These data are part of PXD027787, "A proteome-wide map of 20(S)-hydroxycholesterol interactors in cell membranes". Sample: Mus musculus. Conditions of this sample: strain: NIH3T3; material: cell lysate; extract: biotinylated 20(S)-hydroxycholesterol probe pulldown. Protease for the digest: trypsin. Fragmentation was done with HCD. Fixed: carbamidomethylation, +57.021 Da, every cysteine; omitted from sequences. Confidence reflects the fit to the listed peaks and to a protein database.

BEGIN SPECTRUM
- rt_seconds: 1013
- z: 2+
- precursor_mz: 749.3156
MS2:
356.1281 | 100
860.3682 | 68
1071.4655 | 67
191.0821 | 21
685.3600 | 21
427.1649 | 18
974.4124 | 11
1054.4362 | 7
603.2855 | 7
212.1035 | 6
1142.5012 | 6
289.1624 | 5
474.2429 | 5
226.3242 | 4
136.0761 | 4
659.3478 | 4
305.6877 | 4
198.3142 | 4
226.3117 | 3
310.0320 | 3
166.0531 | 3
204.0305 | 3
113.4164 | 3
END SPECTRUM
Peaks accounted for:
289.1624,y3+ +GGR
474.2429,y5+ +AN
603.2855,y6+ +E
860.3682,y8+ +PC
974.4124,y9+ +N
1071.4655,y10+ +P
1142.5012,y11+ +A
356.1281,b3+ +(pyro)-QPM(ox)
427.1649,b4+ +A
1054.4362,y10-NH3+
191.0821,b2-H2O+
212.1035,internal PN
Candidates:
  (pyro)-QPM(ox)APNPCEANGGR - almost certain, 99%
Modified residues: cyclisation to pyroglutamate on the N-terminus and oxidation on M3 | Formula: C59H92N20O22S2 | Monoisotopic mass: 1496.6136 Da | Precursor error: +2.0 ppm | Intensity explained: 85% | Backbone bonds with an ion: 7 of 13 | Source protein: Prolow-density lipoprotein receptor-related protein 1 (Lrp1, Q91ZX7) | Residues: 1534-1547